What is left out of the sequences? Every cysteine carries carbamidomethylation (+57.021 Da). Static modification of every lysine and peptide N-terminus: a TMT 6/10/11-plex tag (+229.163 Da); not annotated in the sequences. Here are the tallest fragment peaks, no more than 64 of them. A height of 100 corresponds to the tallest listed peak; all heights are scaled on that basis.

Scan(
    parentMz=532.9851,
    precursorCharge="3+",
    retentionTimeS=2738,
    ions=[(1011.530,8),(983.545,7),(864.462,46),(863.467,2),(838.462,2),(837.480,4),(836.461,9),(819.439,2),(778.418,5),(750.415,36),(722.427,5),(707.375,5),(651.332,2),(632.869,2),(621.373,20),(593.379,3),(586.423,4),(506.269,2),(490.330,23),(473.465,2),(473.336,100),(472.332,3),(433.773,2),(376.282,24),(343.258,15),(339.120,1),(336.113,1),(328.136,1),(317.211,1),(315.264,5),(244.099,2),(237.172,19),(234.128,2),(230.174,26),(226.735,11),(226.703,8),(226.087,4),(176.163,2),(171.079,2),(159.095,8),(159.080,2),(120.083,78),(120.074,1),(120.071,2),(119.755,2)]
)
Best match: IFMENFLPK, almost certain
Chemical formula: C71[13C]8H123N13[15N]2O17S; Explained intensity: 85%; Cleavages seen: 8 of 8; Measured neutral mass: 1595.933 Da; Residues whose order the peaks leave open: none
Peak assignments: [(376.28, "y1+"), (473.34, "y2+"), (237.17, "y2++"), (586.42, "y3+"), (343.26, "b1+"), (490.33, "b2+"), (621.37, "b3+"), (750.42, "b4+"), (864.46, "b5+"), (1011.53, "b6+"), (315.26, "a1+"), (593.38, "a3+"), (722.43, "a4+"), (836.46, "a5+"), (983.55, "a6+"), (226.09, "int EN-H2O"), (244.10, "int EN"), (120.08, "F immonium"), (230.17, "cleaved tag")]

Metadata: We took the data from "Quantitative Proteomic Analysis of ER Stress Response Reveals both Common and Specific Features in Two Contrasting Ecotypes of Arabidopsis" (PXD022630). Source species: Arabidopsis thaliana. Sample conditions: material: whole seedlings. Protein cleavage by trypsin. The mass spectrometer used was Q Exactive, with HCD as the fragmentation method.